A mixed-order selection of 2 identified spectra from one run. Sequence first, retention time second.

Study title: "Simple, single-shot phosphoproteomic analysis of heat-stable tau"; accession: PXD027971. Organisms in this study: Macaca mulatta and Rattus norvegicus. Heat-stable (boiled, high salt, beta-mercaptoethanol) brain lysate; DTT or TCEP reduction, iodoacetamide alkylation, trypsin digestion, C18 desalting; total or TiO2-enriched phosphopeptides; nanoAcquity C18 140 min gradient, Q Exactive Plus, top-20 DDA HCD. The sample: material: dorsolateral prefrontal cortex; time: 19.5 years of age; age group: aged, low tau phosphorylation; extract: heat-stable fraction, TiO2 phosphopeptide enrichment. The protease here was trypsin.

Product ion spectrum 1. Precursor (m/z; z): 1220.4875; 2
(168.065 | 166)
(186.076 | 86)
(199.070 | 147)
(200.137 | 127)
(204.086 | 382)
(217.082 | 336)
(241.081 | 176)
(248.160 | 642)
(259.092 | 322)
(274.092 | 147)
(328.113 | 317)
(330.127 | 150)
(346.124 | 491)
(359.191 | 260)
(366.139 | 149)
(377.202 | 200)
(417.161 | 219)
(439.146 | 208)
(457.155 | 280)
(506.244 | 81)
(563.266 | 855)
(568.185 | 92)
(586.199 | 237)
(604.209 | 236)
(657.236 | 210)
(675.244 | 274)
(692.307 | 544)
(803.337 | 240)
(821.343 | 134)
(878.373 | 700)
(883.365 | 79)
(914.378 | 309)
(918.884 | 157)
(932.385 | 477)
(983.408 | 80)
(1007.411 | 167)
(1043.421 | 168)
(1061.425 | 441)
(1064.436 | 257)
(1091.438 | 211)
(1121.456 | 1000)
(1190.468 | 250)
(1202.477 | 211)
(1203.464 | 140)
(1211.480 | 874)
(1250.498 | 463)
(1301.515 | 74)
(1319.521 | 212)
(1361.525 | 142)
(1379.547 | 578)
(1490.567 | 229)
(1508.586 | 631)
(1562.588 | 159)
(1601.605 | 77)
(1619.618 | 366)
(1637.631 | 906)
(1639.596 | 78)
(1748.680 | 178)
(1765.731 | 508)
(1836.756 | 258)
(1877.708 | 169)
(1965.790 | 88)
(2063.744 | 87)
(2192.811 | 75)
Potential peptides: {"EESEEAKEEEEGGEGEEGEETK": "99%"}
Assigned peaks: y2 = 248.16; y3 = 377.20; y4 = 506.24; y5 = 563.27; y6 = 692.31; y7 = 821.34; y8 = 878.37; y9 = 1007.41; y10 = 1064.44; y11 = 1121.46; y12 = 1250.50; y13 = 1379.55; y14 = 1508.59; y15 = 1637.63; y16 = 1765.73; y16++ = 883.37; y17 = 1836.76; y17++ = 918.88; y18 = 1965.79; y18++ = 983.41; y20++ = 1091.44; b2 = 259.09; b3 = 346.12; b5 = 604.21; b6 = 675.24; b7 = 803.34; b8 = 932.39; b9 = 1061.43; b10 = 1190.47; b11 = 1319.52; b14 = 1562.59; b15 = 1619.62; b17 = 1877.71; b19 = 2063.74; b20 = 2192.81; y3-H2O = 359.19; y13-H2O = 1361.53; y14-H2O = 1490.57; b2-H2O = 241.08; b3-H2O = 328.11; b4-H2O = 457.16; b5-H2O = 586.20; b6-H2O = 657.24; b8-H2O = 914.38; b9-H2O = 1043.42; b15-H2O = 1601.61; precursor-H2O++ = 1211.48; internal ES-H2O = 199.07; internal AK = 200.14; internal ES = 217.08; internal EEA = 330.13; internal SEEA = 417.16
Elution time: 41.8 minutes

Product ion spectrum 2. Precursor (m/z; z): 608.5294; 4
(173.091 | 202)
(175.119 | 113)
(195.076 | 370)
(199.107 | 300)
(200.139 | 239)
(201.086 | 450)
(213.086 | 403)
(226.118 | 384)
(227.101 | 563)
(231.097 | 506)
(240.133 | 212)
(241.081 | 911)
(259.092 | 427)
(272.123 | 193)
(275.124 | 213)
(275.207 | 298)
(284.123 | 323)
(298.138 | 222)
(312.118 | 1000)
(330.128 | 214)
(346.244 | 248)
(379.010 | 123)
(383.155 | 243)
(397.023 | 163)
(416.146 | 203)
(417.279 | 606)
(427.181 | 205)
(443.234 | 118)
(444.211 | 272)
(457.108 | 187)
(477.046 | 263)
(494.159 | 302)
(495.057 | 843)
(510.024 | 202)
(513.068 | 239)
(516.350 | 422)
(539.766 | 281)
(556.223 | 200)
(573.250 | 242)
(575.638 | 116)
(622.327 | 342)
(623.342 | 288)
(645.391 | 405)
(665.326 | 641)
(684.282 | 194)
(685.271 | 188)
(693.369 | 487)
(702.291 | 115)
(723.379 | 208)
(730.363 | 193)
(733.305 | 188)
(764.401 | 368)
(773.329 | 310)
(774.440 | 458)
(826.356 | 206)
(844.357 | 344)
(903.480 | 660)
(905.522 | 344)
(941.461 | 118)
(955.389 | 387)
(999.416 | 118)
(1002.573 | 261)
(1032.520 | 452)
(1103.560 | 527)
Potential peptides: {"EEAAEEKGEEPEAEEEEVAAKK": "99%"}
Assigned peaks: y2 = 275.21; y3 = 346.24; y4 = 417.28; y5 = 516.35; y6 = 645.39; y7 = 774.44; y8 = 903.48; y9 = 1032.52; y10 = 1103.56; y12++ = 665.33; b2 = 259.09; b3 = 330.13; b8 = 844.36; y8-H2O++ = 443.23; b2-H2O = 241.08; b3-H2O = 312.12; b4-H2O = 383.16; b8-H2O = 826.36; b9-H2O = 955.39; a2 = 231.10; internal EA-CO = 173.09; internal EP-CO = 199.11; internal AK = 200.14; internal EA = 201.09; internal EP = 227.10; internal EAA = 272.12; internal PEA = 298.14; internal EPEA = 427.18; internal EEKG = 444.21; internal PEAEE = 556.22
Elution time: 62.6 minutes